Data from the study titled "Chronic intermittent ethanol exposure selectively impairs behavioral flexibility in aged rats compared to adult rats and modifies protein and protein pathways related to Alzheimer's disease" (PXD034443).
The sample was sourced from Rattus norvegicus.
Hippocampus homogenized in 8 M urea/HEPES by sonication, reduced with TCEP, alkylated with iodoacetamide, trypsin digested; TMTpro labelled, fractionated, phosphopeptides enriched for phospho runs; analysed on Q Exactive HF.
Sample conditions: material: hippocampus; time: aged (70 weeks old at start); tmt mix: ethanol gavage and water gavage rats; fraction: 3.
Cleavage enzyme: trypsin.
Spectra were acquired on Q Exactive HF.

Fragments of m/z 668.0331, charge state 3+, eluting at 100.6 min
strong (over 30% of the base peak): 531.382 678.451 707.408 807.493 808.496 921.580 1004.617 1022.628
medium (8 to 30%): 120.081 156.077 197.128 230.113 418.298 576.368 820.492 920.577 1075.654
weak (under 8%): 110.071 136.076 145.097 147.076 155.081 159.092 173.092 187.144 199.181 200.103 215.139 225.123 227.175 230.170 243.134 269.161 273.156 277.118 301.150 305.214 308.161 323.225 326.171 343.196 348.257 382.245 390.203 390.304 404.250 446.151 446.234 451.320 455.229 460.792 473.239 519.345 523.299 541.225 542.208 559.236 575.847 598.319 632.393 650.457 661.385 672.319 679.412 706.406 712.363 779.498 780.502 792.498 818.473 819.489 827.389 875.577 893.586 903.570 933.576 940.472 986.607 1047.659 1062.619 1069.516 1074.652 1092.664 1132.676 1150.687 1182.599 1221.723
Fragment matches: y1 +H 156.077 | y2 +L 269.161 | y3 +L 382.245 | y5 +SE 598.319 | y6 +N 712.363 | y7 +D 827.389 | y8 +I 940.472 | y9 +E 1069.516 | y10 +L 1182.599 | b1 +(+304.21)-I 418.298 | b2 +T 519.345 | b3 +G 576.368 | b4 +M 707.408 | b5 +L 820.492 | b6 +L 933.576 | b7 +E 1062.619 | a1 390.304 | a4 679.412 | a5 792.498 | imm H 110.071 | tag ion 305.214
Shortlist:
- (+304.21)-ITGMLLEIDNSELLH: high, 99%
Molecular formula: C82[13C]7H149N19[15N]2O28S; Monoisotopic mass: 2001.0777 Da; Precursor error: -0.1 ppm; Matched intensity: 20%; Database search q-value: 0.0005